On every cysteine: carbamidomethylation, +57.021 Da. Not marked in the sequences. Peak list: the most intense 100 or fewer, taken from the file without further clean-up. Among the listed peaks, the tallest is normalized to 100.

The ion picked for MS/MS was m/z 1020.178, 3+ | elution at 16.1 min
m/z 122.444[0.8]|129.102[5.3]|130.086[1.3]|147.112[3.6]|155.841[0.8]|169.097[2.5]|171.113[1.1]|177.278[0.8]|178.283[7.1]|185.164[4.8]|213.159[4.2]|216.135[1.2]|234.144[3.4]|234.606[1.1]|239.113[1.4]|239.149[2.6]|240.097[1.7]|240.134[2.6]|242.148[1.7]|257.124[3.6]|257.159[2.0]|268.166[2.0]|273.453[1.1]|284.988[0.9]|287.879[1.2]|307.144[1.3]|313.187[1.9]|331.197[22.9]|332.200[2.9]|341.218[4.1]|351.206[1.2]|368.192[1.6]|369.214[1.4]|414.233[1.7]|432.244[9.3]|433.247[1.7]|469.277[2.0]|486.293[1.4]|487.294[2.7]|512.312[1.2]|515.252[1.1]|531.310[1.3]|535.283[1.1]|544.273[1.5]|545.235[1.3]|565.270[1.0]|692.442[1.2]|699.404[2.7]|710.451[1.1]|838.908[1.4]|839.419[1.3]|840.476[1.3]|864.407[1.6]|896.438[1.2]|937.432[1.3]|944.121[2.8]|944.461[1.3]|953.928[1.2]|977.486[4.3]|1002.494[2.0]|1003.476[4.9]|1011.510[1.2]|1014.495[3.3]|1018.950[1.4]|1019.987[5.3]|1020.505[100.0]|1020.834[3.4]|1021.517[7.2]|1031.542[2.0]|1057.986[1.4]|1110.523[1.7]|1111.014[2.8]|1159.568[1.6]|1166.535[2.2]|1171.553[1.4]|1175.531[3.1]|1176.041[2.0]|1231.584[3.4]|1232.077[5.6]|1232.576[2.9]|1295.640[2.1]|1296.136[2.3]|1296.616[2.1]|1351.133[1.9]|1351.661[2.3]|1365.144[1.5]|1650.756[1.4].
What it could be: {"VLQQKLEAIEDDSGRETDSSSAPAVTPSK": 0.99}
Modifications: none; Elemental formula: C127H212N36O51; Bonds covered: 16 of 28; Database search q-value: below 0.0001; Neutral mass: 3057.512 Da; Order not shown by the fragments: V1-L2, A8-I9, S13-D18, S19-A22, P23-A24
Peaks accounted for:
331.20 → y(3)
432.24 → y(4)
1232.08 → y(24)++ 13C
129.10 → y(1)-H2O
185.16 → a(2)
213.16 → b(2)
341.22 → b(3)
257.12 → internal QQ
147.11 → y(1)
234.14 → y(2)
1231.58 → y(24)++
1014.50 → b(18)++
332.20 → y(3) 13C
1232.58 → y(24)++ 13C2
699.40 → y(7)
240.13 → internal APA
169.10 → internal AP
1296.14 → y(25)++ 13C
1166.54 → y(23)-NH3++
1295.64 → y(25)++
1031.54 → y(11)
257.16 → y(5)-H2O++
469.28 → b(4)
268.17 → internal PAV
313.19 → y(3)-H2O
1351.13 → y(26)-NH3++
242.15 → internal LQ
1110.52 → y(22)++
433.25 → y(4) 13C
414.23 → y(4)-H2O
1171.55 → b(22)-H2O++
838.91 → y(17)++
369.21 → internal PAVT
130.09 → y(1)-NH3
531.31 → y(5)
216.14 → y(2)-H2O
512.31 → b(9)++
953.93 → y(19)++
692.44 → b(6)-H2O
710.45 → b(6)
171.11 → internal AV
565.27 → y(12)-NH3++

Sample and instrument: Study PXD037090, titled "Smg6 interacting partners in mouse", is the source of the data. Taxon: Mus musculus. Recorded for this sample: material: chromatoid body from testis; genotype: Smg6 germ-cell conditional knockout (Ngn3-Cre); extract: DDX4 immunoprecipitation (chromatoid body isolation). Digestion of the proteins employed trypsin. Run on LTQ Orbitrap Elite, fragmented with HCD.